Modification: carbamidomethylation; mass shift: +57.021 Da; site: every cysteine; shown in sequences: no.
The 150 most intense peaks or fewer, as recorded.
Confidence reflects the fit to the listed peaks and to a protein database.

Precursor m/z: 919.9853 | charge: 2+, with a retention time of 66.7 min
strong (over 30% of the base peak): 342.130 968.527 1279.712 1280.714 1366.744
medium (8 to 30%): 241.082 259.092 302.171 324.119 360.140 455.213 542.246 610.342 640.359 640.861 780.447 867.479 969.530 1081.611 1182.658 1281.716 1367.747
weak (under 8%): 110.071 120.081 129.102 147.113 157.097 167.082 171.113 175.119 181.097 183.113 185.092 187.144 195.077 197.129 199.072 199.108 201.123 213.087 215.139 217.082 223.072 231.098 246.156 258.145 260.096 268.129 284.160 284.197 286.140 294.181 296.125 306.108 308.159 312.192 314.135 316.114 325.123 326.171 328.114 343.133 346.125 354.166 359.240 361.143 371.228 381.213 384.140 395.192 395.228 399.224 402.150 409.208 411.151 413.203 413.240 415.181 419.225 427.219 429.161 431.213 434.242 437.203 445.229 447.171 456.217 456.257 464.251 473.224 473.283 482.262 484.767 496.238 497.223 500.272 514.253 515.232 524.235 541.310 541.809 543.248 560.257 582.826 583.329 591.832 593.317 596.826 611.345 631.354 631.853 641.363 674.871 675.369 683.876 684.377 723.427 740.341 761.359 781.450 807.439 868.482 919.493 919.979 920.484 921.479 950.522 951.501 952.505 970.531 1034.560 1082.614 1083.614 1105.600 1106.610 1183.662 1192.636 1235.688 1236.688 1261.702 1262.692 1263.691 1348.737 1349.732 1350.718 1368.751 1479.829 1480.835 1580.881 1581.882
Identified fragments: imm(H) (110.071); int SP-CO (157.097); int SP-H2O (167.082); int GL (171.113); y(1) (175.119); int PT-H2O (181.097); int LS-H2O (183.113); int SP (185.092); int TL-CO (187.144); int TL-H2O (197.129); int PT (199.108); int LS (201.123); int TL (215.139); a(2) (231.098); b(2)-H2O (241.082); y(2) (246.156); int SGL (258.145); b(2) (259.092); b(2) isotope (260.096); int SPT-H2O (268.129); int TLS-H2O (284.160); int SPT (286.140); int PTI-H2O (294.181); int TLS (302.171); int PTI (312.192); b(3)-H2O (342.130); b(3)-H2O isotope (343.133); y(3) (359.240); b(3) (360.140); b(3) isotope (361.143); int TLSP (399.224); int PTIT (413.240); int Q[Deamidated]TLS (431.213); y(8)++ (434.242); a(4) (445.229); b(4)-H2O (455.213); b(4)-H2O isotope (456.217); y(4)-NH3 (456.257); b(4) (473.224); y(4) (473.283); y(9)++ (484.767); int PTITS (500.272); y(10)++ (541.310); y(10)++ isotope (541.809); b(5)-H2O (542.246); b(5)-H2O isotope (543.248); b(5) (560.257); y(11)-H2O++ (582.826); y(11)-H2O++ isotope (583.329); y(11)++ (591.832); y(5)-NH3 (593.317); y(5) (610.342); y(5) isotope (611.345); y(12)-H2O++ (631.354); y(12)-H2O++ isotope (631.853); y(12)++ (640.359); y(12)++ isotope (640.861); y(12)++ 2nd isotope (641.363); y(13)-H2O++ (674.871); y(13)-H2O++ isotope (675.369); y(13)++ (683.876); y(13)++ isotope (684.377); y(6) (723.427); b(7)-H2O (740.341); y(7) (780.447); y(7) isotope (781.450); y(8) (867.479); y(8) isotope (868.482); precursor++ (919.979); y(9)-H2O (950.522); y(9)-NH3 (951.501); y(9)-NH3 isotope (952.505); y(9) (968.527); y(9) isotope (969.530); y(9) 2nd isotope (970.531); y(10) (1081.611); y(10) isotope (1082.614); y(10) 2nd isotope (1083.614); y(11) (1182.658); y(11) isotope (1183.662); y(12)-H2O (1261.702); y(12)-NH3 (1262.692); y(12)-NH3 isotope (1263.691); y(12) (1279.712); y(12) isotope (1280.714); y(12) 2nd isotope (1281.716); y(13)-H2O (1348.737); y(13)-H2O isotope (1349.732); y(13) (1366.744); y(13) isotope (1367.747); y(13) 2nd isotope (1368.751); y(14) (1479.829); y(14) isotope (1480.835); y(15) (1580.881); y(15) isotope (1581.882)
Rank 1: EQ[Deamidated]TLSPTITSGLHNIAR - 0.99
Modified residues: deamidation on Q2
Monoisotopic mass: 1837.9534 Da
Error: +1.4 ppm
Intensity explained: 85%
Stretches of unproven order: E1-Q2

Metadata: The sample was taken from Homo sapiens. The sample: clinical group: histologically normal; time: fetal; material: placenta; extract: basic reversed-phase peptide fractionation; method: basic reversed-phase fractionation, LTQ Orbitrap Elite; fraction: 21. Proteins were subjected to digestion with trypsin. Acquired with HCD fragmentation.